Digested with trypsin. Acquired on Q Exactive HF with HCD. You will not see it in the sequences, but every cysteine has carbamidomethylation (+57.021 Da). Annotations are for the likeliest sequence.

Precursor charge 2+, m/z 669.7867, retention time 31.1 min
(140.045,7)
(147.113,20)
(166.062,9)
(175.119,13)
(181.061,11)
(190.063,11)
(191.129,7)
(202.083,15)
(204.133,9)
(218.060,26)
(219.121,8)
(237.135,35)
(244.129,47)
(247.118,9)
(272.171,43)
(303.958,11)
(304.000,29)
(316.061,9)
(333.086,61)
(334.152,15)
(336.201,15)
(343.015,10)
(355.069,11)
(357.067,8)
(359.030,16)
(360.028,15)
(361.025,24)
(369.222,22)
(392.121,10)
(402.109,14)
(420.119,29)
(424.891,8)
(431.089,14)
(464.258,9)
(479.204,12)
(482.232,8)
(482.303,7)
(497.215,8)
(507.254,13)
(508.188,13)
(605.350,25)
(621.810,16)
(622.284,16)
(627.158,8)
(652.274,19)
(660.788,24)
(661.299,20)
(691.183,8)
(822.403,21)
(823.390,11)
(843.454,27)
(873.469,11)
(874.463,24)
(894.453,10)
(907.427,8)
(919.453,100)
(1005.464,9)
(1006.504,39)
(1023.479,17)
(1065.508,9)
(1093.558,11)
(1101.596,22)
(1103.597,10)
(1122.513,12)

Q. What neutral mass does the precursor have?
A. The neutral mass is 1337.559 Da, from (m/z − 1.00728) × 2.

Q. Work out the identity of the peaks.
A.
ion	m/z
y(1)	147.113
y(5)	622.284
y(7)	822.403
y(8)	919.453
b(2)	218.060
b(3)	333.086
b(4)	420.119
b(4)-H2O	402.109
a(2)	190.063
a(4)	392.121
precursor-H2O^2+	660.788

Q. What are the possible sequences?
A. CGDSPSIDCTVK
Certainty: 99%
Could also be: nothing close

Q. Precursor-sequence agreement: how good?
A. Since the calculated m/z is 669.7869, the error works out to -0.2 ppm.

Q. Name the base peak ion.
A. The annotation at m/z 919.453 is y(8), which stands for the last 8 residues (PSIDCTVK), charge 1+.

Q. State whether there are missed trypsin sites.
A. Missed sites: 0.